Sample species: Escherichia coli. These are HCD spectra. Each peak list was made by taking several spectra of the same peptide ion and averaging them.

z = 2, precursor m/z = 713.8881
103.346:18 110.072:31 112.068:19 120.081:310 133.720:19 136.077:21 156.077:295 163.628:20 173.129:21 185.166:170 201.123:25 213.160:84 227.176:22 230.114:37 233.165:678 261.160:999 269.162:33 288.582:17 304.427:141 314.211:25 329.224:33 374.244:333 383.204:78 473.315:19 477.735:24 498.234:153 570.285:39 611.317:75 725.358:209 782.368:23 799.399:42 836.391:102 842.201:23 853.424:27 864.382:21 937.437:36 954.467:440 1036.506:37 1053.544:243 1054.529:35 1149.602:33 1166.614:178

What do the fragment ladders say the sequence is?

The precursor has m/z 713.8881 and charge 2+, which gives a neutral mass of 1425.762 Da.

y ladder (C-terminus first), start = water + proton (19.018):
y1 156.077: +137.059 = H
y2 269.162: +113.085 = L/I
y3 383.204: +114.042 = N
y4 498.234: +115.030 = D
y5 611.317: +113.083 = L/I
y6 725.358: +114.041 = N
y7 853.424: +128.066 = Q
y8 954.467: +101.043 = T
y9 1053.544: +99.077 = V
y10 1166.614: +113.070 = L/I
MH+ exceeds the last y ion by 260.15, corresponding to a gap that may be F + L/I (this step gives no order)

Series: b; read from: N-terminus; start: a proton (1.007):
b2 261.160: +260.153 = a gap that may be F + L/I (this step gives no order)
b3 374.244: +113.084 = L/I
b4 473.315: +99.071 = V

These singly charged ions give only part of the sequence: [260.153 Da]LVTQNLDNLH. L is written for L/I.

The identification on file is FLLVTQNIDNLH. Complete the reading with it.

FL accounts for the 260.153 gap (calc. 260.152).
Peptide mass: 1425.762 Da (calculated).

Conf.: almost certain
Peak identities: 261.160 (b(2)); 233.165 (a(2)); 954.467 (y(8)); 374.244 (b(3)); 120.081 (imm(F)); 156.077 (y(1)); 1053.544 (y(9)); 725.358 (y(6)); 1166.614 (y(10)); 185.166 (LV-CO internal); 498.234 (y(4)); 836.391 (y(7)-NH3); 213.160 (LV internal); 383.204 (y(3)); 611.317 (y(5)); 1036.506 (y(9)-NH3); 230.114 (TQ internal); 937.437 (y(8)-NH3); 1149.602 (y(10)-NH3); 269.162 (y(2)); 110.072 (imm(H)); 853.424 (y(7)); 314.211 (LVT internal); 201.123 (VT internal); 477.735 (y(8)^2); 227.176 (LL internal); 173.129 (VT-CO internal); 473.315 (b(4))